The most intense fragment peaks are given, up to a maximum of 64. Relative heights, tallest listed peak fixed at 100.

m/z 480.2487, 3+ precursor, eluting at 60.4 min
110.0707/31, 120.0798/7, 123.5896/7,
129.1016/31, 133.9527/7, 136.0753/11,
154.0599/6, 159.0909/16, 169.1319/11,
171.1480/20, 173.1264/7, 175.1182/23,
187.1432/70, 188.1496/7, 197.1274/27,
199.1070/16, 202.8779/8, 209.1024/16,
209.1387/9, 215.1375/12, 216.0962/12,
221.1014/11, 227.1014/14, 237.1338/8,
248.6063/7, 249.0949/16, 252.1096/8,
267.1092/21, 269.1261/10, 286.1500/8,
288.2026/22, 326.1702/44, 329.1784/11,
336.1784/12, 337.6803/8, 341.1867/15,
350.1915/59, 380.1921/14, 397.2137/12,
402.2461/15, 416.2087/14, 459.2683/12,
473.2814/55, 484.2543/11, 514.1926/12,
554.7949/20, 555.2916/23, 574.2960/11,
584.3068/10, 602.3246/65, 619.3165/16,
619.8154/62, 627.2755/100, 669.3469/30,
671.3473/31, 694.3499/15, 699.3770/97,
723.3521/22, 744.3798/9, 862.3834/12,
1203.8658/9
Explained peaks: y1 +R 175.1182, y3 +VQ 402.2461, y4 +A 473.2814, y5 +E 602.3246, y6 +P 699.3770, y6 2+ 350.1915, b2 +(+26)-LG 197.1274, b3 +E 326.1702, b5 +WD 627.2755, y2-NH3 286.1500, y6-H2O 2+ 341.1867, a2 169.1319, int PE-CO 199.1070, int PE 227.1014, Imm-W 159.0909
Proposed peptide: (+26)-LGEWDLPEAVQR (probable)
Monoisotopic mass: 1437.7252 Da
Bonds covered: 8 of 11
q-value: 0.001
Source protein: Threonine--tRNA ligase, mitochondrial (TARS2, Q9BW92)
Protein's organism: Homo sapiens
Observed mass: 1437.724 Da
Residues the ladder does not order: L1-G2, W4-D5, V10-Q11

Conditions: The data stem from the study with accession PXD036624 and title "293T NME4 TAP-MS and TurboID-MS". Sample origin: Homo sapiens. For digestion, trypsin was used. The mass spectrometer used was Q Exactive HF, with HCD as the fragmentation method.